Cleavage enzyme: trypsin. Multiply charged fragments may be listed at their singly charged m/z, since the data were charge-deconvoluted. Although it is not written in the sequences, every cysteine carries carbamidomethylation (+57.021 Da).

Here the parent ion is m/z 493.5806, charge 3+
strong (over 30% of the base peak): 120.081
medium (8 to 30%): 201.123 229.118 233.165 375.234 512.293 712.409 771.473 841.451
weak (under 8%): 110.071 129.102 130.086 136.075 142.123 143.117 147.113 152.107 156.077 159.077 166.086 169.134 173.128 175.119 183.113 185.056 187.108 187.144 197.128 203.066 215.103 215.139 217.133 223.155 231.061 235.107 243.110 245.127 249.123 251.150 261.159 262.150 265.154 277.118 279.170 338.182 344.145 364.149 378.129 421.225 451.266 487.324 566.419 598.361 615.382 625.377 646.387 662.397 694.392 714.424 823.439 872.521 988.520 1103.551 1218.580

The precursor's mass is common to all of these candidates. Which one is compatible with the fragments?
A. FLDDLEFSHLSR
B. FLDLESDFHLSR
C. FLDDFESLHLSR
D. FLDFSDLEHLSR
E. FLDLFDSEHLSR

C. Ion types: b and y; matched: 8 for A, 7 for B, 12 for C, 7 for D and 7 for E.

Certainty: 99%
Peak identities:
ion	m/z
Imm-F	120.081
a2+	233.165
y4+	512.293
y6+	712.409
int(SL)	201.123
y7+	841.451
int(LD)	229.118
y3+	375.234
y1+	175.119
Imm-H	110.071
y5+	625.377
y2+	262.150
y7-H2O+	823.439
int(DD)	231.061
y8+	988.520
int(FE)	277.118
int(FE-CO)	249.123
b2+	261.159
int(LH)	251.150
y9+	1103.551
int(LDD)	344.145
int(DD-CO)	203.066
int(SL-CO)	173.128
int(DDF)	378.129
int(SLH)	338.182
y6-H2O+	694.392
y7++	421.225
int(SL-H2O)	183.113
y10+	1218.580
int(FES)	364.149
int(SLHL)	451.266
int(LH-CO)	223.155